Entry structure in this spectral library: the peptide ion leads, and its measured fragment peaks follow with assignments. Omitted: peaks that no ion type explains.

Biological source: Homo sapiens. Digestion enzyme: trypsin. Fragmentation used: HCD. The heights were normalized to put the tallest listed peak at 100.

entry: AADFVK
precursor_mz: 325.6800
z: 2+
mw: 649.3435
Mass|Abundance|label
115.087|69|a2
120.081|24|F immonium
129.102|23|y1-H2O
130.086|18|y1-NH3
143.081|35|b2
147.113|41|y1
159.076|2|internal-AD-CO
187.071|2|internal-AD
219.148|6|internal-FV-CO
228.170|5|y2-H2O
235.107|28|internal-DF-CO
246.181|41|y2
247.144|3|internal-FV
258.108|10|b3
263.102|46|internal-DF
334.139|35|internal-ADF
362.170|6|internal-DFV
393.249|35|y3
433.208|2|internal-ADFV
490.265|5|y4-H2O
491.251|7|y4-NH3
508.276|100|y4
561.300|2|y5-H2O
579.313|93|y5
Assignment confidence: 99%

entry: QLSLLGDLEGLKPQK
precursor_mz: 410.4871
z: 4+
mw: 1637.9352
Mass|Abundance|label
129.101|43|y1-H2O
130.085|12|y1-NH3
147.112|14|y1
173.054|8|internal-GD
173.127|6|internal-LS-CO
183.111|5|internal-LS-H2O
201.122|30|internal-LS
214.153|16|a2
215.137|18|internal-LE-CO
224.138|14|b2-H2O
225.121|22|b2-NH3
226.117|35|internal-PQ
229.116|7|internal-DL
242.148|45|b2
243.131|16|internal-LE
257.158|5|y2-H2O
258.142|13|y2-NH3
275.169|5|y2
286.137|21|internal-LGD
300.152|8|internal-LEG
311.168|58|b3-H2O
312.152|7|b3-NH3
329.179|30|b3
335.713|11|y6^2+
354.210|17|y3-H2O
355.193|7|y3-NH3
372.221|100|y3
391.228|21|y7-H2O^2+
396.258|13|internal-GLKP
400.235|11|y7^2+
414.268|5|a4
415.179|4|internal-GDLE
424.252|64|b4-H2O
442.262|29|b4
456.775|23|y8^2+
482.307|7|y4-H2O
500.316|26|y4
514.288|9|y9^2+
542.799|30|y10^2+
613.395|4|y5
670.418|68|y6
781.450|14|y7-H2O
799.460|28|y7
Assignment confidence: 99%

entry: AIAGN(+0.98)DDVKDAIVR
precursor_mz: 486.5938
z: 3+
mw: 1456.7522
Mass|Abundance|label
129.067|4|internal-AG
157.134|100|a2
158.093|3|y1-NH3
173.057|2|internal-GN(+0.98)
175.120|21|y1
185.129|22|b2
231.062|5|internal-N(+0.98)D
244.094|5|internal-AGN(+0.98)
257.162|6|y2-NH3
274.189|8|y2
288.084|3|internal-GN(+0.98)D
300.156|3|internal-DAI
330.131|2|internal-DDV
346.089|5|internal-N(+0.98)DD
351.221|5|y6^2+
359.121|4|internal-AGN(+0.98)D
387.273|6|y3
400.755|9|y7^2+
403.111|6|internal-GN(+0.98)DD
458.313|46|y4
515.784|11|y9^2+
564.292|2|y10-H2O^2+
573.341|50|y5
601.810|13|y11^2+
628.323|5|y12-H2O^2+
637.329|42|y12^2+
684.412|2|y6-NH3
701.435|51|y6
800.505|22|y7
915.531|11|y8
1000.466|2|b10
1030.557|5|y9
Assignment confidence: 99%

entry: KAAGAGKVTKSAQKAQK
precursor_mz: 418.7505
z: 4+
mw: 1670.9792
Mass|Abundance|label
101.071|4|Q immonium
101.107|2|a1
129.102|100|y1-H2O
130.086|7|y1-NH3
147.112|11|y1
183.112|3|b2-NH3
200.102|3|internal-AAG
257.163|2|y2-H2O
258.143|2|y2-NH3
311.170|3|b4-NH3
328.195|3|b4
346.208|6|y3
414.495|10|prec-NH3^4+
414.744|13|prec-NH3^4+ isotope
436.253|2|y8-NH3^2+
444.768|2|y8^2+
467.944|3|y14^3+
468.275|4|y14^3+ isotope
474.307|2|y4
491.622|8|y15^3+
495.289|9|y9^2+
509.294|2|b16^3+
515.301|8|y16^3+
536.314|2|y10-NH3^2+
544.820|4|y10^2+
599.849|3|b13^2+
673.397|7|y6
701.407|2|y14^2+
736.941|2|y15^2+
742.425|2|y7-H2O
760.430|11|y7
888.513|2|y8
Assignment confidence: 99%